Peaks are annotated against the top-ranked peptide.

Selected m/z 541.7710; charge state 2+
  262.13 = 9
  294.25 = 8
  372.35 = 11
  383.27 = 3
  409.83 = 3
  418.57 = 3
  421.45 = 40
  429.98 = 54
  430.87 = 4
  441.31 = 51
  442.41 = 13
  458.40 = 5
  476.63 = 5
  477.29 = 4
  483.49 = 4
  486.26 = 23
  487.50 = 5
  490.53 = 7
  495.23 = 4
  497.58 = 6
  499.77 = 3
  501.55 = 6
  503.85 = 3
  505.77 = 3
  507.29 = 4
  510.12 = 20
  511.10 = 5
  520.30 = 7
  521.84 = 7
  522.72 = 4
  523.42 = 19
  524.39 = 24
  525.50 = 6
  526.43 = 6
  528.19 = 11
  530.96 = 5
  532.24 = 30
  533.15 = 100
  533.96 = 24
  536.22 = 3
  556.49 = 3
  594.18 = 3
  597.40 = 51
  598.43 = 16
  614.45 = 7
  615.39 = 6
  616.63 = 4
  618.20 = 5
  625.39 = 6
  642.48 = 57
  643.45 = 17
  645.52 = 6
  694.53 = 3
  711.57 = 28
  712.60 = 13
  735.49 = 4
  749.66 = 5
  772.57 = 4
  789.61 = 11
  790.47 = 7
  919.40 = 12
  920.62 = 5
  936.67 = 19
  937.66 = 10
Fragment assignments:
294.25 → y2
372.35 → b3
429.98 → y7(2+)
441.31 → y3
442.41 → y3 iso1
458.40 → a4
486.26 → b4 or y8(2+)
523.42 → y4-NH3
526.43 → b5-NH3
533.15 → prec-H2O(2+)
597.40 → y5
598.43 → y5 iso1
614.45 → a6
625.39 → b6-NH3
642.48 → b6
643.45 → b6 iso1
694.53 → y6-NH3
711.57 → y6
712.60 → y6 iso1
772.57 → b7-NH3
789.61 → b7
790.47 → b7 iso1
936.67 → b8
937.66 → b8 iso1
Proposed peptide: (pyro)-QIFNGVFM(ox)K
Est. probability: 99%
Formula: C51H75N11O13S
Theoretical neutral mass: 1081.5267 Da
Measured neutral mass: 1081.527 Da
Residues the ladder does not order: Q1-I2, G5-V6

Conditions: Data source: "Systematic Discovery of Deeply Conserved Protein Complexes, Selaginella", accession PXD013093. The sample was taken from Selaginella moellendorffii. Recorded for this sample: run type: fraction series; material: green tissue; extract: native protein extract, size exclusion chromatography; fraction: SEC fraction 06. The protein sample was treated with trypsin for digestion. MS/MS acquired on Orbitrap Fusion Lumos. Low-resolution MS/MS; allow 0.5 m/z on fragment masses.